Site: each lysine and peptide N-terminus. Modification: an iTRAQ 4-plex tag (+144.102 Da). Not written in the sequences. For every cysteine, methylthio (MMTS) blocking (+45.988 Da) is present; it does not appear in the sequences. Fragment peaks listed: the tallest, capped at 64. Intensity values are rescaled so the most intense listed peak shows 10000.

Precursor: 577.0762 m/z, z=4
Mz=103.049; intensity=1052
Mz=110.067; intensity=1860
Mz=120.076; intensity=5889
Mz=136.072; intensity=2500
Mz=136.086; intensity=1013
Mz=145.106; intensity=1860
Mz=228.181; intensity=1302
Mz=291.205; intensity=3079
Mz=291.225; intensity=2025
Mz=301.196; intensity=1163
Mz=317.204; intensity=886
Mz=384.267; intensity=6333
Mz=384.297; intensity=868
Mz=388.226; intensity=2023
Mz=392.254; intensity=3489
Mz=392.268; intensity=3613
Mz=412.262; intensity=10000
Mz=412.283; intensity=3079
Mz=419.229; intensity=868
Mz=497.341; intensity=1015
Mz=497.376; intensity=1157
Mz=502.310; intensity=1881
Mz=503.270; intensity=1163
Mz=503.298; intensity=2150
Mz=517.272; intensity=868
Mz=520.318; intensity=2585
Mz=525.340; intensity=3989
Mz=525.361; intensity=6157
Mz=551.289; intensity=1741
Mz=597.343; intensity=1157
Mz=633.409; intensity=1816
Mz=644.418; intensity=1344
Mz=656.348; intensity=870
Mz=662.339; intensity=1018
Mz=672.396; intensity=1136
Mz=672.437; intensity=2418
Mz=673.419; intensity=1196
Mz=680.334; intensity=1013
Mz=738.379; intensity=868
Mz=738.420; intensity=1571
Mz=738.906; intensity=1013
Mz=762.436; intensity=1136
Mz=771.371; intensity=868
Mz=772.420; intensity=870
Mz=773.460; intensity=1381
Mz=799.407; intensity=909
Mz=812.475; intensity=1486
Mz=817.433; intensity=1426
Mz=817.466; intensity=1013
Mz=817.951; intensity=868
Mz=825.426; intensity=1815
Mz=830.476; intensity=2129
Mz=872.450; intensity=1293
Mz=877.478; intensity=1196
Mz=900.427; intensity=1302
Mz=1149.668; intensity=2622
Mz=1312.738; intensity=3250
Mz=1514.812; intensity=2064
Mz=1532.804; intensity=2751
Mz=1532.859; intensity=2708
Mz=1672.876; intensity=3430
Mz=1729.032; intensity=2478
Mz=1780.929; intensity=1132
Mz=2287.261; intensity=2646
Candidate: GPIIFTGYYKDEIQTK, 0.99
Modified residues: only the fixed ones
Formula: C100[13C]9H169N22[15N]3O29
Mass error: +1.1 ppm
Backbone bonds with an ion: 12 of 15
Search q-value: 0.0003
Precursor neutral mass: 2304.276 Da
Identified fragments:
y4 2+	317.204
a3	384.267
y2	392.268
b3	412.262
int(IFTG)	419.229
y3-H2O	502.310
y3-NH3	503.298
int(KDE)	517.272
y3	520.318
b4	525.361
int(YKD)	551.289
y4	633.409
int(GYYK)	656.348
int(YKDE)	680.334
y5	762.436
b11 2+	772.420
b6	773.460
b7-H2O	812.475
y11 2+	817.433
b7	830.476
y6	877.478
y7	1149.668
y8	1312.738
y10-H2O	1514.812
y10	1532.804
b12	1672.876
y12	1780.929

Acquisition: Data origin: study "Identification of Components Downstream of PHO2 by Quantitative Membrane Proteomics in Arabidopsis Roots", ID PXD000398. This one is from Arabidopsis thaliana. The sample: material: root; fraction: SCX fraction 48. Proteolysis: trypsin. Instrument used: TripleTOF 5600.